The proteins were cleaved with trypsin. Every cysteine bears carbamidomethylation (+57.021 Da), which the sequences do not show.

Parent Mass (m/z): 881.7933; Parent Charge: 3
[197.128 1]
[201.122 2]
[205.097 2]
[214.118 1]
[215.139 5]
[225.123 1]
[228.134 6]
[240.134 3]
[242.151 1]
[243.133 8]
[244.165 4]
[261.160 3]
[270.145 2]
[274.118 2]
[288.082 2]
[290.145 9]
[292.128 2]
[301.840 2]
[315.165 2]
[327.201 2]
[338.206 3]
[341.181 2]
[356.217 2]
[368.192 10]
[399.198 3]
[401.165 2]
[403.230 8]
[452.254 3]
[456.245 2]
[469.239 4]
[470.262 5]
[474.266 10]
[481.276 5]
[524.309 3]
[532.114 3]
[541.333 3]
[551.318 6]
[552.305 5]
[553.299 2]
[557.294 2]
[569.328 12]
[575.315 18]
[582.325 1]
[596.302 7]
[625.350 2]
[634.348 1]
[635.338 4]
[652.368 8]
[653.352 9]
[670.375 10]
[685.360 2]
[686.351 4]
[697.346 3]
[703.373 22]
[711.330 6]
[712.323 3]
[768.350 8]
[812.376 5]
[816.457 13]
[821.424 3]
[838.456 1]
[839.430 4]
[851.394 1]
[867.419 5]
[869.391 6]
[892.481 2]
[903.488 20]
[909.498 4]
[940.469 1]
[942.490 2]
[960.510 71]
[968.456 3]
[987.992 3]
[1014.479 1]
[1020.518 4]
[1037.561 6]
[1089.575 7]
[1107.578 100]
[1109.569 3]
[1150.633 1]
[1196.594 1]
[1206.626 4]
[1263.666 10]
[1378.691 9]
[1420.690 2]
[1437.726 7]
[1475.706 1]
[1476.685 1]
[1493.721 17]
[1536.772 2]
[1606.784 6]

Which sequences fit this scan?
* ELLNVTPAAQIDDGVFGSLQTAIDR [0.99]

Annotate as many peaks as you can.
201.122 (internal-VT) | 205.097 (internal-FG) | 214.118 (internal-NV) | 215.139 (a2) | 225.123 (b2-18) | 228.134 (internal-LN) | 240.134 (internal-PAA) | 242.151 (internal-QI) | 243.133 (b2) | 270.145 (internal-TPA) | 274.118 (internal-FGS-18) | 288.082 (internal-DDG) | 290.145 (y2) | 292.128 (internal-FGS) | 315.165 (internal-NVT) | 327.201 (internal-LNV) | 338.206 (b3-18) | 341.181 (internal-TPAA) | 356.217 (b3) | 368.192 (internal-PAAQ) | 401.165 (internal-IDDG) | 403.230 (y3) | 470.262 (b4) | 474.266 (y4) | 481.276 (internal-PAAQI) | 541.333 (a5) | 551.318 (b5-18) | 552.305 (b5-17) | 569.328 (b5) | 575.315 (y5) | 596.302 (internal-PAAQID) | 652.368 (b6-18) | 653.352 (b6-17) | 670.375 (b6) | 685.360 (y6-18) | 686.351 (y6-17) | 703.373 (y6) | 816.457 (y7) | 892.481 (b9-17) | 903.488 (y8) | 909.498 (b9) | 942.490 (y9-18) | 960.510 (y9) | 1037.561 (b10) | 1089.575 (y10-18) | 1107.578 (y10) | 1263.666 (y12) | 1378.691 (y13) | 1420.690 (b14-17) | 1437.726 (b14) | 1475.706 (y14-18) | 1476.685 (y14-17) | 1493.721 (y14)

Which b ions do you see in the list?
b2, b3, b4, b5, b6, b9, b10 and b14.

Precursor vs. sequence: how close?
From the calculated m/z, 881.7923, an error of +1.1 ppm follows.

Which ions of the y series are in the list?
y2, y3, y4, y5, y6, y7, y8, y9, y10, y12, y13 and y14.